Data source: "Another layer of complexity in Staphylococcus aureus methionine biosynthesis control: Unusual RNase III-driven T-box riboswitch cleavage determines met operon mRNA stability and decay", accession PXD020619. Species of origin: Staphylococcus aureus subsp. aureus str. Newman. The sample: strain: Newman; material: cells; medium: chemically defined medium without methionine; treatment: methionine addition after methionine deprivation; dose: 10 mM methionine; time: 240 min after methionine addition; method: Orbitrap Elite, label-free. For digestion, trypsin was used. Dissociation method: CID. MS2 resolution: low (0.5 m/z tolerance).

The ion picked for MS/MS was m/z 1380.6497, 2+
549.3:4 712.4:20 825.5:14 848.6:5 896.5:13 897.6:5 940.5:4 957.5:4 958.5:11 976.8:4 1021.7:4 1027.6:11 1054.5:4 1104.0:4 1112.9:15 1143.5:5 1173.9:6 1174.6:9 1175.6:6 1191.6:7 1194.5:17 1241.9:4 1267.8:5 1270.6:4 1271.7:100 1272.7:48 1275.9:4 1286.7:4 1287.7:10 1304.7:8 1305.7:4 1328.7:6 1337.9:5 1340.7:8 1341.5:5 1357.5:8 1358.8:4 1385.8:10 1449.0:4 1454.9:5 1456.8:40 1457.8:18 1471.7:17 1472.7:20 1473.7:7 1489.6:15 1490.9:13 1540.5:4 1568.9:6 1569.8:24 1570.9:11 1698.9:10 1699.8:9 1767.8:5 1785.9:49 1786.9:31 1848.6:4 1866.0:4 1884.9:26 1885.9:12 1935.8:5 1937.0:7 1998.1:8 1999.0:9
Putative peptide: TNSAYPELVSELANPFMAIYDTDAK (0.90)
Theoretical neutral mass: 2759.3000 Da
Error: -5.5 ppm
Matched intensity: 83%
Bonds covered: 15 of 24
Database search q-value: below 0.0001
Taxon: Staphylococcus aureus
Neutral mass: 2759.285 Da
Residues whose order the peaks leave open: T1-A4, P6-E7, P15-F16, D21-K25
Ions assigned: 549.3 [y5], 712.4 [y6], 825.5 [y7], 896.5 [y8], 1027.6 [y9], 1271.7 [y11], 1385.8 [y12], 1456.8 [y13], 1569.8 [y14], 1698.9 [y15], 1785.9 [y16], 1884.9 [y17], 1998.1 [y18], 1112.9 [y20²⁺], 1194.5 [y21²⁺], 1191.6 [b11], 1304.7 [b12], 1935.8 [b18], 1767.8 [y16-H2O], 957.5 [b9-H2O], 958.5 [b9-NH3], 1286.7 [b12-H2O], 1287.7 [b12-NH3], 1358.8 [b13-NH3], 1471.7 [b14-H2O], 1472.7 [b14-NH3], 1568.9 [b15-H2O], 848.6 [a8], 1174.6 [y10 or b11-NH3], 897.6 [y8 13C], 1272.7 [y11 13C], 1305.7 [b12 13C], 1457.8 [y13 13C], 1473.7 [b14-NH3 13C], 1570.9 [y14 13C], 1699.8 [y15 13C], 1786.9 [y16 13C], 1885.9 [y17 13C], 1937.0 [b18 13C], 1999.0 [y18 13C]